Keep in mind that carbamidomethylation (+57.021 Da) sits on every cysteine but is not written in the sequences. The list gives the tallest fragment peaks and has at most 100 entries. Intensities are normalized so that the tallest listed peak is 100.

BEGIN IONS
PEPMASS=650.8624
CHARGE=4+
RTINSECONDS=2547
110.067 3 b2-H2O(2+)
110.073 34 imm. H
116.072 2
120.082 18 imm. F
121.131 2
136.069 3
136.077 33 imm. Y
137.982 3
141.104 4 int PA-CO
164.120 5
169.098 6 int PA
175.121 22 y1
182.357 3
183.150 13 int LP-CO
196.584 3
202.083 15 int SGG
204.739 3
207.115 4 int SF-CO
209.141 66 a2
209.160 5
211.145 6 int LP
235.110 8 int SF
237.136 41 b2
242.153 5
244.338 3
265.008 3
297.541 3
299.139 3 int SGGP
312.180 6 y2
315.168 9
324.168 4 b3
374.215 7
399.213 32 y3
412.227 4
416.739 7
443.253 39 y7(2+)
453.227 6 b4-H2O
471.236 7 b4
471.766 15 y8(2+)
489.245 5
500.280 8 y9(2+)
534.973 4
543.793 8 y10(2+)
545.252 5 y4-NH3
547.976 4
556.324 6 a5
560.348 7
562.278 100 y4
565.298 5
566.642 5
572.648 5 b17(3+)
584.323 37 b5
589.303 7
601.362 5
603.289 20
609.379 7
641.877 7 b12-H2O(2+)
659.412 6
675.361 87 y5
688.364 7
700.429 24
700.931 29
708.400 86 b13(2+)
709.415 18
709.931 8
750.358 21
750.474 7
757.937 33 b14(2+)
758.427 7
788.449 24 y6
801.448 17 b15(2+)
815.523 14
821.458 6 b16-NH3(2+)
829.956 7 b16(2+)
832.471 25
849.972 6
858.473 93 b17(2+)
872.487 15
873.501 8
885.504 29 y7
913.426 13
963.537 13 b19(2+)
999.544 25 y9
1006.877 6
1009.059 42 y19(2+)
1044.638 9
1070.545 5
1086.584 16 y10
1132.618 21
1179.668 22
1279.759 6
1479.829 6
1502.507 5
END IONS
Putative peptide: HVSFLPAPRPVVN(deam)VSGGPLLYSHR
How sure: firm, 99%
Chemical formula: C120H186N34O31
Error: +7.0 ppm
Measured neutral mass: 2599.420 Da
Residues the ladder does not order: H1-V2, P6-N13

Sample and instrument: Origin (species): Homo sapiens. Proteins were proteolysed with trypsin. Precursors were fragmented using HCD.